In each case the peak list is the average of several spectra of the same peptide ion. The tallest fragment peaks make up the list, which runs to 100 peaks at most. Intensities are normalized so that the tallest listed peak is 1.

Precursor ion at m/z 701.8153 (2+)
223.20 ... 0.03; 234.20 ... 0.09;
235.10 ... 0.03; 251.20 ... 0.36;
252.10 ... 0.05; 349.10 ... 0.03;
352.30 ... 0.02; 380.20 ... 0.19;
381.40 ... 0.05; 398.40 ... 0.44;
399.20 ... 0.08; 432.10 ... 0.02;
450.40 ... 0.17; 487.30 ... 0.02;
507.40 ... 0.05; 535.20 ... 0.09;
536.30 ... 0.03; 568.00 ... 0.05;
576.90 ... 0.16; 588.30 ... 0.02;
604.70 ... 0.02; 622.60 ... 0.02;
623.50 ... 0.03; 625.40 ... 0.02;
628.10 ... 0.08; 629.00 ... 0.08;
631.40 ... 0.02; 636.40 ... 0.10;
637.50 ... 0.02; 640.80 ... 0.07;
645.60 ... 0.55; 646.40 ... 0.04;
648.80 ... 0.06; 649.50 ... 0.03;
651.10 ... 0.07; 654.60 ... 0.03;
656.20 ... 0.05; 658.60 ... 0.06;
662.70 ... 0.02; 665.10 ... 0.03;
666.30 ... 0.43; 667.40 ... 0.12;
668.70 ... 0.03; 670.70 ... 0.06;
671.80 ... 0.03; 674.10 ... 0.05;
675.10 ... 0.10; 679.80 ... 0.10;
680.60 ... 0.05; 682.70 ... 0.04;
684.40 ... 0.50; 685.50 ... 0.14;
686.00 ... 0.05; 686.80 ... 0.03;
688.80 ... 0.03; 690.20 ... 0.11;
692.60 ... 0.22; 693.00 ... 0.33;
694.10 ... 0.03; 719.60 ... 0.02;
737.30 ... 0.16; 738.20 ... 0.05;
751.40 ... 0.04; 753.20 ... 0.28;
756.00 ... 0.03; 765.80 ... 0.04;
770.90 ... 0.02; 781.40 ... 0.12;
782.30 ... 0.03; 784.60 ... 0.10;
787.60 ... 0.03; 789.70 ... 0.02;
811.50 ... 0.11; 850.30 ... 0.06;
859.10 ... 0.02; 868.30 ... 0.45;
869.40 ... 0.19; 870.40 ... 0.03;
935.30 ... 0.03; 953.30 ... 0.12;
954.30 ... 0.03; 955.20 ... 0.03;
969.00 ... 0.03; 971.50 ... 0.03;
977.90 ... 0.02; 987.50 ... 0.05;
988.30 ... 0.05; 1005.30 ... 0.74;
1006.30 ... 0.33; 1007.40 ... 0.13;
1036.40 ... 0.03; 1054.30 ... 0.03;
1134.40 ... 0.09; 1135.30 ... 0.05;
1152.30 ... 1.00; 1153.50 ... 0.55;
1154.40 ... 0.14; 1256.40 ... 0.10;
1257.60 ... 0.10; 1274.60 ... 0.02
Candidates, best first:
1. IHFHSDSETSDK (99%)
Elemental formula: C59H87N17O23 | Matched intensity: 67% | Backbone bonds with an ion: 9 of 11 | Source protein: Cubilin (Cubn, O70244) | Protein's organism: Rattus norvegicus
Assigned peaks: {"y3": 349.10, "y4": 450.40, "y6": 666.30, "y7": 781.40, "y8": 868.30, "y9": 1005.30, "y10": 1152.30, "y10^2": 576.90, "y11^2": 645.60, "b2": 251.20, "b3": 398.40, "b4": 535.20, "b6": 737.30, "b8": 953.30, "b9": 1054.30, "b11": 1256.40, "b11^2": 629.00, "y4-H2O": 432.10, "y8-H2O": 850.30, "y9-H2O": 987.50, "y10-H2O": 1134.40, "y11-H2O^2": 636.40, "b3-H2O": 380.20, "b8-H2O": 935.30, "b9-H2O": 1036.40, "a2": 223.20, "a4": 507.40, "precursor-H2O^2": 693.00, "b3-H2O 13C": 381.40, "b3 13C": 399.20, "b4 13C": 536.30, "y6 13C": 667.40, "b6 13C": 738.20, "y7 13C": 782.30, "y8 13C": 869.40, "b8 13C": 954.30, "y9 13C": 1006.30, "y10-H2O 13C": 1135.30, "y10 13C": 1153.50, "b11 13C": 1257.60}

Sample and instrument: Sample from Rattus norvegicus. The data were collected using CID fragmentation. Fragment m/z values are accurate only to about 0.5.